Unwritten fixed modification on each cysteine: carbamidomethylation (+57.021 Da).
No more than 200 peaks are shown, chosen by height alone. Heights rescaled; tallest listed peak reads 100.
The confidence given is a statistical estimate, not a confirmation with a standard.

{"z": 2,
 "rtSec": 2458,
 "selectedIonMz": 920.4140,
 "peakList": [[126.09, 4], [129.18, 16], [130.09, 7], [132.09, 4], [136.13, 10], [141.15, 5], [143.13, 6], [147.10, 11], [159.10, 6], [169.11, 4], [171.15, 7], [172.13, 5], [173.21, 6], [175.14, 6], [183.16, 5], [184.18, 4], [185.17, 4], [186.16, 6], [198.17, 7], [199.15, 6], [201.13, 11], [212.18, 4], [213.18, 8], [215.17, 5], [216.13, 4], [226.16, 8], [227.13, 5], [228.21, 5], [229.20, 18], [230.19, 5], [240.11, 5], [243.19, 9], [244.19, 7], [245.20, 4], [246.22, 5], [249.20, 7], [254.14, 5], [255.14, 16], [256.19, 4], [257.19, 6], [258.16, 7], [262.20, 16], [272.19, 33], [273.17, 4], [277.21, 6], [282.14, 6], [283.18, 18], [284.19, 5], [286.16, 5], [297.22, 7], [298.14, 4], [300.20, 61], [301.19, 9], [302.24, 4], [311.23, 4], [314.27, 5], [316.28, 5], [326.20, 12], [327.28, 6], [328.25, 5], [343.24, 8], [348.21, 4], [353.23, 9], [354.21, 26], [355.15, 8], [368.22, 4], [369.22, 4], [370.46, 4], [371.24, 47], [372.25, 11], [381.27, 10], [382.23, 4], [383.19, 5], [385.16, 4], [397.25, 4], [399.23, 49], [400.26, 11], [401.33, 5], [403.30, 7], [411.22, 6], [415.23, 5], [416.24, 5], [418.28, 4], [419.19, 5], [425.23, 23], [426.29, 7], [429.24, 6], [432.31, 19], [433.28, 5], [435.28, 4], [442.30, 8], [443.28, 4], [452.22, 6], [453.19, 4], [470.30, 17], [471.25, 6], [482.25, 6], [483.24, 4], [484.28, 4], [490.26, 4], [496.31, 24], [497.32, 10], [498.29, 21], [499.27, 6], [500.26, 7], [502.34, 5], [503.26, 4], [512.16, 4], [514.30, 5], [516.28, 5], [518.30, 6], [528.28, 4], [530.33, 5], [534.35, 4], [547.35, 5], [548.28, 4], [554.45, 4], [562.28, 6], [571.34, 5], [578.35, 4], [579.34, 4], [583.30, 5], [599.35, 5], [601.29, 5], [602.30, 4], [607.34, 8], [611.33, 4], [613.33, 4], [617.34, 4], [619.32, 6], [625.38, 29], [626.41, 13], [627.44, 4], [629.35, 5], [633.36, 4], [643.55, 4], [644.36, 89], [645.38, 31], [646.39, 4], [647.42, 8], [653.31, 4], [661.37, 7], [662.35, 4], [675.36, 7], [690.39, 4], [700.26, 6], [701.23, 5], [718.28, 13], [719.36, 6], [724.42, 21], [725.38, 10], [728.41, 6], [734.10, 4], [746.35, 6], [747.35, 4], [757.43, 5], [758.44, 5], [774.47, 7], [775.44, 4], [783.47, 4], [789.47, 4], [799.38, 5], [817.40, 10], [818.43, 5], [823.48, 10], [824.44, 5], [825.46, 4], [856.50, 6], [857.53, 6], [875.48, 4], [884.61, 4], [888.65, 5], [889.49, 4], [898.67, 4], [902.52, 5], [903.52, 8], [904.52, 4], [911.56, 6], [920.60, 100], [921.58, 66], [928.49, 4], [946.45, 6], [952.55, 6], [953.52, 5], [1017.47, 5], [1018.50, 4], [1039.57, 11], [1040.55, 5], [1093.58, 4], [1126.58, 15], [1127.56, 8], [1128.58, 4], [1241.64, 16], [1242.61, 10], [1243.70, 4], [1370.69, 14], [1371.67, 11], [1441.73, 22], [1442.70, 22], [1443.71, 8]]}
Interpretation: GGGGAVAEDSSEVVEAYDK
ID confidence: 0.99
Close rivals: none
Mods: none
Formula: C76H118N20O33
Explained intensity: 37%
Bonds covered: 15 of 18
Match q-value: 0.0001
Protein: Adenylyl cyclase-associated protein (A0A913XY35)
Position in protein: 26-44
Neutral mass: 1838.813 Da
Order not shown by the fragments: none
Annotated peaks: 129.18 [y1-H2O]; 136.13 [imm. Y]; 147.10 [y1]; 201.13 [a4]; 229.20 [b4]; 262.20 [y2]; 272.19 [a5]; 282.14 [b5-H2O]; 283.18 [b5-NH3]; 300.20 [b5]; 371.24 [a6]; 381.27 [b6-H2O]; 399.23 [b6]; 400.26 [b6 isotope]; 425.23 [y3]; 426.29 [y3 isotope]; 442.30 [a7]; 470.30 [b7]; 471.25 [b7 isotope]; 496.31 [y4]; 497.32 [y4 isotope]; 571.34 [a8]; 599.35 [b8]; 607.34 [y5-H2O]; 625.38 [y5]; 626.41 [y5 isotope]; 724.42 [y6]; 725.38 [y6 isotope]; 783.47 [b10-H2O]; 823.48 [y7]; 824.44 [y7 isotope]; 952.55 [y8]; 953.52 [y8 isotope]; 1017.47 [b12]; 1018.50 [b12 isotope]; 1039.57 [y9]; 1040.55 [y9 isotope]; 1126.58 [y10]; 1127.56 [y10 isotope]; 1241.64 [y11]; 1242.61 [y11 isotope]; 1370.69 [y12]; 1371.67 [y12 isotope]; 1441.73 [y13]; 1442.70 [y13 isotope]

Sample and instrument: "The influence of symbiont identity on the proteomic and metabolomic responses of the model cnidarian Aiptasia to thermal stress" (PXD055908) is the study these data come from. Biological source: Exaiptasia diaphana. The sample: material: host tissue fraction (symbionts removed). The proteins had been digested by trypsin. MS2 spectra: HCD, acquired on Orbitrap Fusion Lumos. Fragment tolerance: 0.5 m/z.